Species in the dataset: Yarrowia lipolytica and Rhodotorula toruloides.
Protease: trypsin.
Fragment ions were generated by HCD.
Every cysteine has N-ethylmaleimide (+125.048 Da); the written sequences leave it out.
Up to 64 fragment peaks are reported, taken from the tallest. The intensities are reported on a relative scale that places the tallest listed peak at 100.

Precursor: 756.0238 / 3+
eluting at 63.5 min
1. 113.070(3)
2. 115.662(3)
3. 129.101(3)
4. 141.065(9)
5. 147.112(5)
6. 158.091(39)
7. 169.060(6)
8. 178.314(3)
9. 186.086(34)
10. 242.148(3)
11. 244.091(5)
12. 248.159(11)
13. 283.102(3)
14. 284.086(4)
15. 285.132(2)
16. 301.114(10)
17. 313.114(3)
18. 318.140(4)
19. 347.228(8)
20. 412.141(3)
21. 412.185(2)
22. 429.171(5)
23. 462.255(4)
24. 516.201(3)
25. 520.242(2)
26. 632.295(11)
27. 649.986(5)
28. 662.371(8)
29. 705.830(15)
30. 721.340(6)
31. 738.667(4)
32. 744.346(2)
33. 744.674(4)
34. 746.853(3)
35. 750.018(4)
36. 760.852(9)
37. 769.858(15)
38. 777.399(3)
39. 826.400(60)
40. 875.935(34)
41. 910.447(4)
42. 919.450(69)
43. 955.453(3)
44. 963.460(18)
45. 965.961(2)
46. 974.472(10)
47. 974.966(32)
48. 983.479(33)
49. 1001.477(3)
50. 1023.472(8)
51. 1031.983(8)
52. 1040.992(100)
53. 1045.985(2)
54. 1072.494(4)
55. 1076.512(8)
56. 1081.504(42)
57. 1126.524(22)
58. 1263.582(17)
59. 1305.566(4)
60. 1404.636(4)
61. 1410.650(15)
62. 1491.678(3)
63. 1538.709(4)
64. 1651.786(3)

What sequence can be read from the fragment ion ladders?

Converting the precursor at m/z 756.0238 (3+) to neutral mass gives 2265.050 Da.

y series, C-terminal end first, starting from the mass of water plus a proton (19.018):
y1 147.112: +128.094 = K
y2 248.159: +101.047 = T
y3 347.228: +99.069 = V
y4 462.255: +115.027 = D
y6 662.371: +200.116 = a gap consistent with L/I + S, or T + V
y7 777.399: +115.028 = D
y ion 963.460: +186.061 = a gap consistent with W, or A + D, or E + G
y ion 1126.524: +163.064 = Y
y ion 1263.582: +137.058 = H
y ion 1410.650: +147.068 = F
y ion 1538.709: +128.059 = Q
y ion 1651.786: +113.077 = L/I
Subtract the last y ion from the whole peptide (MH+): 614.27 = a gap of unknown composition

Start at 1.007 (a proton) and follow the b series from the N-terminus:
b2 186.086: +185.079 = a gap consistent with A + N, or G + Q
b3 301.114: +115.028 = D
b4 429.171: +128.057 = Q
b5 516.201: +87.030 = S

Between the cleavages of b 516.201 and y 1651.786, by the precursor mass: 99.08 = V

Combined: (185.079 Da)DQSVLQFHY(186.061 Da)D(200.116 Da)DVTK. These steps give only the mass of each gap. L = Leu or Ile.

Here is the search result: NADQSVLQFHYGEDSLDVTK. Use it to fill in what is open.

NA weighs 185.080, for the gap of 185.079.
GE weighs 186.064, for the gap of 186.061.
SL weighs 200.116, for the gap of 200.116.
Peptide mass: 2265.055 Da (calculated).

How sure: 99%
Peak labels: 1040.992 (y18++), 919.450 (y16++), 826.400 (y14++), 158.091 (a2), 186.086 (b2), 875.935 (y15++), 983.479 (y17++), 974.966 (y17-NH3++), 1126.524 (y10), 963.460 (y9), 1263.582 (y11), 769.858 (y13++), 1410.650 (y12), 705.830 (y12++), 248.159 (y2), 632.295 (y11++), 301.114 (b3), 974.472 (y17-H2O++), 760.852 (y13-H2O++), 1031.983 (y18-H2O++), 1076.512 (y19++), 347.228 (y3), 662.371 (y6), 169.060 (b2-NH3), 244.091 (int(DQ)), 429.171 (b4), 147.112 (y1), 284.086 (b3-NH3), 910.447 (y16-H2O++), 1538.709 (y13), 750.018 (prec-H2O+++), 462.255 (y4), 777.399 (y7), 129.101 (y1-H2O), 1651.786 (y14), 242.148 (int(LQ)), 516.201 (b5), 283.102 (b3-H2O), 412.141 (b4-NH3), 285.132 (int(FH))